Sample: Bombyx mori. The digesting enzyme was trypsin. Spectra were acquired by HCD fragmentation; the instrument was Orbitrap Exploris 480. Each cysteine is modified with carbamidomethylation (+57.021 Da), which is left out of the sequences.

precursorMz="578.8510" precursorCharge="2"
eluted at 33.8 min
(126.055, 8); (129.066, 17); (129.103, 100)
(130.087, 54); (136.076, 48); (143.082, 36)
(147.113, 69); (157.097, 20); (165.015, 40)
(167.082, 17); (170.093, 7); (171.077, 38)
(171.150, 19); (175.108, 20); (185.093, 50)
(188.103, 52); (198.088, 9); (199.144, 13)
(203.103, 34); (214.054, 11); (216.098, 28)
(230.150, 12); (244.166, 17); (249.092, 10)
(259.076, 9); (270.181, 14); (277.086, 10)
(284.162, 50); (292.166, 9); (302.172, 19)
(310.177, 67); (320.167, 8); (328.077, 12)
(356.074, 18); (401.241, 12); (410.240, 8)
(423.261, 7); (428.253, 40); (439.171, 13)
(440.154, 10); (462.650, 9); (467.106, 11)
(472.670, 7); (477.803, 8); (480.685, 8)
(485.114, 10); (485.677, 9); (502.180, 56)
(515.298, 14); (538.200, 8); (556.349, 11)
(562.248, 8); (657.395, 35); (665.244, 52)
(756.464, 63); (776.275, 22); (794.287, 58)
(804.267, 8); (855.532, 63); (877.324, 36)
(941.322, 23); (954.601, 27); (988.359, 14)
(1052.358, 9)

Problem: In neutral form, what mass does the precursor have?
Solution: In daltons, 1155.687, from (m/z − 1.00728) × 2.

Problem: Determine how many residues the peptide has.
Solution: It has 11 residues.

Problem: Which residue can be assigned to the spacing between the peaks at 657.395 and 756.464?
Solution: It works out to 99.069, which fits valine (V) (residue mass 99.068).

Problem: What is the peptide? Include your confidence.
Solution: TTVVVTKPSPK 99%

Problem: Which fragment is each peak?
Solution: y1-H2O (129.103), y1-NH3 (130.087), y1 (147.113), a2 (175.108), b2-H2O (185.093), b2 (203.103), y2 (244.166), b3-H2O (284.162), b3 (302.172), b4 (401.241), y4-H2O (410.240), y4 (428.253), y9++ (477.803), y5 (556.349), y6 (657.395), y7 (756.464), y8 (855.532), y9 (954.601)